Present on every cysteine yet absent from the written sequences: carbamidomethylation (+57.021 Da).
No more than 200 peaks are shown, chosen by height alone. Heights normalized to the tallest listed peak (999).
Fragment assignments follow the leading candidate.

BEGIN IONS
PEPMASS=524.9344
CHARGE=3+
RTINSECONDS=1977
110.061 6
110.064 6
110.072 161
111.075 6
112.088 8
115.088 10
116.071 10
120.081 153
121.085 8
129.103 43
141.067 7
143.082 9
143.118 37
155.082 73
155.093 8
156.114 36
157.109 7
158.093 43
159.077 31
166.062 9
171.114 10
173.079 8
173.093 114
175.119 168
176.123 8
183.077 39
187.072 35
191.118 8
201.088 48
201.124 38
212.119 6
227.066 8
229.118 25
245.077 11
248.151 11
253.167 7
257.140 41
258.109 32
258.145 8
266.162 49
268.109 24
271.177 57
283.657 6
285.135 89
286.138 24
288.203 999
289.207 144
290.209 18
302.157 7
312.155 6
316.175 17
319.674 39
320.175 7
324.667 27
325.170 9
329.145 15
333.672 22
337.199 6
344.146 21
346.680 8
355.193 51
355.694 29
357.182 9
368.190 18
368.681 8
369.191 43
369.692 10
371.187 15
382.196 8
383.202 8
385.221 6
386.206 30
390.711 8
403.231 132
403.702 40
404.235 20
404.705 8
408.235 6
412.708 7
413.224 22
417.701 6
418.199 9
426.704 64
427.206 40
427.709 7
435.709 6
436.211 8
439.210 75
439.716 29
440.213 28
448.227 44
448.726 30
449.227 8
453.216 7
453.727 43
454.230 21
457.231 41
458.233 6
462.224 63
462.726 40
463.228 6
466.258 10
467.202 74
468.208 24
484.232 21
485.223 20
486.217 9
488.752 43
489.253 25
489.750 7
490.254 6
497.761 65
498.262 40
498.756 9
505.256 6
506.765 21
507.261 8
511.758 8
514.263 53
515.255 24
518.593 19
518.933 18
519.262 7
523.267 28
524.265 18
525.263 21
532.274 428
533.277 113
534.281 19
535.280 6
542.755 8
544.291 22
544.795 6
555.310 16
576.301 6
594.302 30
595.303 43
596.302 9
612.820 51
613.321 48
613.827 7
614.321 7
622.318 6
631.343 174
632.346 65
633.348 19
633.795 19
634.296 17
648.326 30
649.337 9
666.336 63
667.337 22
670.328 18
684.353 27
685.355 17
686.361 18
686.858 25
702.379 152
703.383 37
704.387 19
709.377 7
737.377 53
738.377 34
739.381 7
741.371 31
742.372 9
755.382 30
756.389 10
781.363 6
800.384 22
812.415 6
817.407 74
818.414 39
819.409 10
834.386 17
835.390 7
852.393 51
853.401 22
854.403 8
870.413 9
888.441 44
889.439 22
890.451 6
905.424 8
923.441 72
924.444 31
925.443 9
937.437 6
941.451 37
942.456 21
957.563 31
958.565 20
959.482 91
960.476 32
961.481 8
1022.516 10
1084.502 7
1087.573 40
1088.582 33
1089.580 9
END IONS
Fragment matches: y2 = 288.203, y4 = 532.274, y5 = 631.343, y1 = 175.119, y6 = 702.379, y2+i = 289.207, y3 = 403.231, y4+i = 533.277, y9 = 959.482, y7 = 817.407, y5+i = 632.346, y2-17 = 271.177, y4-18 = 514.263, y8 = 888.441, y1-17 = 158.093, int. VEDL = 457.231, y7+i = 818.414, int. SI = 201.124, int. AV-28 = 143.118, y6+i = 703.383, int. AD = 187.072, b2 = 258.109, int. AD-28 = 159.077, y3-17 = 386.206, int. VE = 229.118, int. DAV = 286.138, y8+i = 889.439, y7-17 = 800.384, int. VED = 344.146, y3+i = 404.235, y4+2i = 534.281, y6+2i = 704.387, y5+2i = 633.348, y2+2i = 290.209, y5(2+) = 316.175, int. AADA = 329.145, int. ED = 245.077, int. AV = 171.114, int. AA-28 = 115.088, int. AA = 143.082, int. ED-18 = 227.066, y1+i = 176.123, immonium R-17 = 112.088, y1-18 = 157.109, y4+3i = 535.280, int. VEDL+i = 458.233, y3-18 = 385.221
Candidates: {"EQSIRAADAVEDLR": "probable"}
Elemental formula: C64H109N21O25; Calculated mass: 1571.7903 Da; Precursor error: -5.7 ppm; Intensity explained: 48%; Backbone bonds with an ion: 10 of 13; Neutral mass: 1571.781 Da

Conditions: The sample was prepared from Homo sapiens. Precursors were fragmented using HCD.